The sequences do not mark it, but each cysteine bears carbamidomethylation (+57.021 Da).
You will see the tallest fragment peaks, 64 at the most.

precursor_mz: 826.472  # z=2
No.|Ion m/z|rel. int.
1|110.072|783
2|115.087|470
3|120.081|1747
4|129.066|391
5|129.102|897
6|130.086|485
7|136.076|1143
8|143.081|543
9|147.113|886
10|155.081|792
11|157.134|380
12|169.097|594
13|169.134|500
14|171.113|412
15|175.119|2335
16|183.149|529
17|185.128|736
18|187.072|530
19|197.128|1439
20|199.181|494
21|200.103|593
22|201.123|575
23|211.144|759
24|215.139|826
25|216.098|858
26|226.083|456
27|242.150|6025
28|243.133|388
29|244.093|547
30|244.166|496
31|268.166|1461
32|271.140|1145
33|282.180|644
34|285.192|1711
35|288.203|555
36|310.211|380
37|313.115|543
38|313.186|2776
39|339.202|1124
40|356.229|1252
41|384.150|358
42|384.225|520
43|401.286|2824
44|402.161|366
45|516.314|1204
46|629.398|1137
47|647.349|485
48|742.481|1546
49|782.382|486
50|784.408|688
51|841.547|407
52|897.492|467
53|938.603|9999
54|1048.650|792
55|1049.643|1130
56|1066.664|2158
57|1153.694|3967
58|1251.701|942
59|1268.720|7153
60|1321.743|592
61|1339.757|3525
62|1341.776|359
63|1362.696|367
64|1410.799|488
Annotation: 175.119: y1 +R; 288.203: y2 +L; 401.286: y3 +L; 516.314: y4 +D; 629.398: y5 +L; 742.481: y6 +L; 841.547: y7 +V; 938.603: y8 +P; 1066.664: y9 +Q; 1153.694: y10 +S; 1268.720: y11 +N[Deamidated]; 1339.757: y12 +A; 1410.799: y13 +A; 129.066: b2 +AG; 242.150: b3 +L; 313.186: b4 +A; 384.225: b5 +A; 1048.650: y9-H2O; 1049.643: y9-NH3; 1251.701: y11-NH3; 1321.743: y12-H2O; 285.192: a4; 356.229: a5; 115.087: int(AA-CO); 143.081: int(AA); 157.134: int(LA-CO); 169.134: int(PV-CO); 171.113: int(GL); 185.128: int(LA); 187.072: int(AN[Deamidated]); 197.128: int(PV); 216.098: int(SQ); 310.211: int(PVL); 402.161: int(AN[Deamidated]SQ)
Matches:
1. AGLAAN[Deamidated]SQPVLLDLLR: 0.99
Formula: C73H126N20O23; Explained intensity: 74%; Bond coverage: 14 of 15; Stretches of unproven order: A1-G2

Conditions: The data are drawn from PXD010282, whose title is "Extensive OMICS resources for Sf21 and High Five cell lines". The study covers Spodoptera frugiperda and Trichoplusia ni. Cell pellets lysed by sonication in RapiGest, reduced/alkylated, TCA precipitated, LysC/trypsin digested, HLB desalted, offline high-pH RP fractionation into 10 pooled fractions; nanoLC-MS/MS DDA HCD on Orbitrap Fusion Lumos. Recorded for this sample: strain: Sf21; material: cells; extract: tryptic peptides, high pH reversed-phase prefractionated; method: MaxQuant Andromeda peak list, HCD FTMS. Enzyme used for proteolysis: trypsin. Peaks come from MaxQuant's processed lists, in which most multiply charged fragments are given as 1+.